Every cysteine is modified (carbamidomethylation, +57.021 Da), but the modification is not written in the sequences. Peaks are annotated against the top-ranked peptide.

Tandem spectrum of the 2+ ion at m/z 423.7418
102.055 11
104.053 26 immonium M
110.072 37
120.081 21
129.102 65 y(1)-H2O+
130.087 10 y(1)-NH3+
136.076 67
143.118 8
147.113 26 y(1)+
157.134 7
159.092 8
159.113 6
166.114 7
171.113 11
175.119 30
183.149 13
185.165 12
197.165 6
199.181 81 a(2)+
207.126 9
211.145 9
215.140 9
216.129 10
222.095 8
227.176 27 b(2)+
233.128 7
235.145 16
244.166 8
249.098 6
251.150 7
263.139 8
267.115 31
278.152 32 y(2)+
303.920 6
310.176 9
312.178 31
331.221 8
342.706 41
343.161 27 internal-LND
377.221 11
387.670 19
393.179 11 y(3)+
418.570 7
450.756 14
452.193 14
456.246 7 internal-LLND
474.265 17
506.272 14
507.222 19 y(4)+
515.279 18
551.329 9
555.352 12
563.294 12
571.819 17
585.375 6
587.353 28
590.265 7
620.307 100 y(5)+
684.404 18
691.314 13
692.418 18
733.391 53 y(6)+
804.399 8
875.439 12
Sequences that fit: {"ILLNDMK": "99%"}
Formula: C37H67N9O11S; Monoisotopic mass: 845.4681 Da; Precursor mass error: +1.1 ppm; Explained intensity: 40%; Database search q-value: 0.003; Protein: 2-5A-dependent ribonuclease (Rnasel, Q05921); Residues: 186-192; Taxon: Mus musculus; Measured neutral mass: 845.469 Da; Order taken from the database: none

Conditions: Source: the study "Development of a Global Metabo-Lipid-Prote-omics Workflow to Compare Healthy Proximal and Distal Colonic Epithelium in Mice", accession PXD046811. Sample origin: Mus musculus. Experimental condition: genotype: wild type; health: healthy. Enzymatic digestion was performed using trypsin. Mass spectrometer Q Exactive HF-X, fragmentation HCD.